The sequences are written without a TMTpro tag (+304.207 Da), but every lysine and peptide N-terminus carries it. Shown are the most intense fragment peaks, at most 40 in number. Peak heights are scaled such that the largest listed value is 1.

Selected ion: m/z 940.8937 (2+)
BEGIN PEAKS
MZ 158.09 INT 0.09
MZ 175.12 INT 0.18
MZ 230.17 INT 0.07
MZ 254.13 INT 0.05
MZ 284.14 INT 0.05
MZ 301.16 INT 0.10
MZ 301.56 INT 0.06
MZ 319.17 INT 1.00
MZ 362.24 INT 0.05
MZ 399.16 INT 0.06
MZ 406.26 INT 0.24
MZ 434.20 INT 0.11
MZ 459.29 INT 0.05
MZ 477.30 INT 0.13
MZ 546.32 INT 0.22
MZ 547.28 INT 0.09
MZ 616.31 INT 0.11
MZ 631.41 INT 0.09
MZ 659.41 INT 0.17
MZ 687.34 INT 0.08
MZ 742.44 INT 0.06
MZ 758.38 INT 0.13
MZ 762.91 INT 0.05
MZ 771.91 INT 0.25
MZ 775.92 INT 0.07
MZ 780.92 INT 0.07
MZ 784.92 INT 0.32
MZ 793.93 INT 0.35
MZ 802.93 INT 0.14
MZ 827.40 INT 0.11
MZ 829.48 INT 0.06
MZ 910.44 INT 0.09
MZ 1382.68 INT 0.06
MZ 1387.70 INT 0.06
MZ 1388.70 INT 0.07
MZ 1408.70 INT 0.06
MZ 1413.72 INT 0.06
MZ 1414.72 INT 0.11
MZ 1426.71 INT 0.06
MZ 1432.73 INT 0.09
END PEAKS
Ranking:
1. TAS(ph)LTS(ph)AAS(ph)IDGSR (confidence 0.75)
2. TAS(ph)LT(ph)SAAS(ph)IDGSR (confidence 0.20)
Too few site-determining ions to place the modification firmly.
Organism: Mus musculus
Neutral mass: 1879.773 Da
Labelled peaks (best match):
319.17,y3
406.26,b1
546.32,b3-H3PO4
175.12,y1
659.41,b4-H3PO4
477.30,b2
758.38,y8-H3PO4
616.31,a3
434.20,y4
301.16,y3-H2O
158.09,y1-NH3
547.28,y5
687.34,y7-H3PO4
459.29,b2-H2O

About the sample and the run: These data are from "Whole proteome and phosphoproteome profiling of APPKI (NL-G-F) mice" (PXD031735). The sample under study is from Mus musculus. The proteins had been digested by trypsin. The peptide ions were fragmented by HCD; the mass spectrometer was Q Exactive HF.